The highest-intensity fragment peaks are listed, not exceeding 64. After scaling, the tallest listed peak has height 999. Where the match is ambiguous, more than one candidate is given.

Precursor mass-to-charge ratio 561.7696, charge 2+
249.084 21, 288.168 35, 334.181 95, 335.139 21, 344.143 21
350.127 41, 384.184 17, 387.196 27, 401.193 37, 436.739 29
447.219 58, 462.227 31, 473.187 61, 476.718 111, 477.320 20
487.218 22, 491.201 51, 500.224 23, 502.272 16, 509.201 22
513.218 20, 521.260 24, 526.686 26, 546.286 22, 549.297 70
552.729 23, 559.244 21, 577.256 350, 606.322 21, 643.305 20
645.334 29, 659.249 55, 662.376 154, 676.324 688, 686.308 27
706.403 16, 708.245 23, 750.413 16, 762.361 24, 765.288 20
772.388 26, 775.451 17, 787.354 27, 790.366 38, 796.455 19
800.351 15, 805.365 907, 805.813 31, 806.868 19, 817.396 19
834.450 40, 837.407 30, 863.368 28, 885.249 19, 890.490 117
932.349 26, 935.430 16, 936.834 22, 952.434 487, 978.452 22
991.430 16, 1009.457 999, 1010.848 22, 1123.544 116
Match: LGFEVDEWK
ID confidence: 0.99
Mods: none
Calculated monoisotopic mass: 1121.5393 Da
Explained intensity: 70%
Backbone bonds with an ion: 6 of 8
Protein match: NUDE domain-containing protein (PDIGIT_LOCUS14238, A0A9W4US31)
Organism: Periconia digitata
Matched peaks: [(462.227, "y3+"), (577.256, "y4+"), (676.324, "y5+"), (805.365, "y6+"), (952.434, "y7+"), (476.718, "y7++"), (1009.457, "y8+"), (447.219, "b4+"), (546.286, "b5+"), (559.244, "y4-H2O+"), (787.354, "y6-H2O+"), (991.430, "y8-H2O+"), (643.305, "b6-H2O+"), (344.143, "int(EVD)"), (473.187, "int(EVDE)")]

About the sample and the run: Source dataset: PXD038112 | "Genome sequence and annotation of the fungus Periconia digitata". Species: Periconia digitata. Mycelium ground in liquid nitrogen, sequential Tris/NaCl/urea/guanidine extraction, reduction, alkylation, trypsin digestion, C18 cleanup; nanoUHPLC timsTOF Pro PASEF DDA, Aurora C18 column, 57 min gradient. Sample details: strain: Y3 (CNCM I-4278); material: mycelium. Enzyme: trypsin. The instrument was timsTOF Pro.